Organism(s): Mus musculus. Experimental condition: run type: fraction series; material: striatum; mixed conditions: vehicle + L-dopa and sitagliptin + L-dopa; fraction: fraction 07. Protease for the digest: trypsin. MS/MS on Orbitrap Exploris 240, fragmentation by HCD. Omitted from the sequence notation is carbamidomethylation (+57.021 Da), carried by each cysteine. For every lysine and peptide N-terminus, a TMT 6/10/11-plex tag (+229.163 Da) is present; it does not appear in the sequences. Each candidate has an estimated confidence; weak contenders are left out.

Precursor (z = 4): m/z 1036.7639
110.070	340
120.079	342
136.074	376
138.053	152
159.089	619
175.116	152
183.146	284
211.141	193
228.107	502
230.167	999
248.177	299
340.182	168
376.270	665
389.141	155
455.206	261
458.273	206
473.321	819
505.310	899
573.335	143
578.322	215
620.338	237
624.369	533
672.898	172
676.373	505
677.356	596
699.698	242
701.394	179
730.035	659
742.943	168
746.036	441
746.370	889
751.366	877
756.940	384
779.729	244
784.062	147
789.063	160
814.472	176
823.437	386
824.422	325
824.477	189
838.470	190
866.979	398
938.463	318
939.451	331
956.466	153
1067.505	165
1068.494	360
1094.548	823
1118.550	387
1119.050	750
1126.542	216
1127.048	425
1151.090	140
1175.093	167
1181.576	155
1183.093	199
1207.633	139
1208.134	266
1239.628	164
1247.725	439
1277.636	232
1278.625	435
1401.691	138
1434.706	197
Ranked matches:
1. LDRFKEPPAYGPM[+15.9949]CDILWSDPLEDFGN[+0.9840]EK	50%
2. LDRFKEPPAYGPM[+15.9949]CDILWSDPLEDFGNEK selected as M+1	30%
3. LDRFKEPPAYGPMCDILW[+15.9949]SDPLEDFGN[+0.9840]EK	5%
Protein: Protein phosphatase 3 catalytic subunit alpha (Ppp3ca, P63328)
Protein positions: 215-243
Protein's organism: Mus musculus
Interpreted peaks, assuming the first: {"376.270": "y1 +K", "505.310": "y2 +E", "620.338": "y3 +N[+0.9840]", "677.356": "y4 +G", "824.422": "y5 +F", "939.451": "y6 +D", "1068.494": "y7 +E", "1181.576": "y8 +L", "1278.625": "y9 +P", "458.273": "b2 +LD", "1247.725": "b6", "624.369": "b6^2", "672.898": "b7^2 +P", "756.940": "b9^2 +PA", "838.470": "b10^2 +Y", "866.979": "b11^2 +G", "578.322": "b11^3", "1126.542": "b15^2", "751.366": "b15^3", "1183.093": "b16^2 +I", "789.063": "b16^3", "1239.628": "b17^2 +L", "938.463": "y14-NH3^2", "183.146": "int PL-CO", "211.141": "int PL", "340.182": "int PLE", "389.141": "int CDI", "455.206": "int DPLE", "120.079": "F immonium", "136.074": "Y immonium", "159.089": "W immonium", "230.167": "whole tag", "1127.048": "b15^2 isotope"}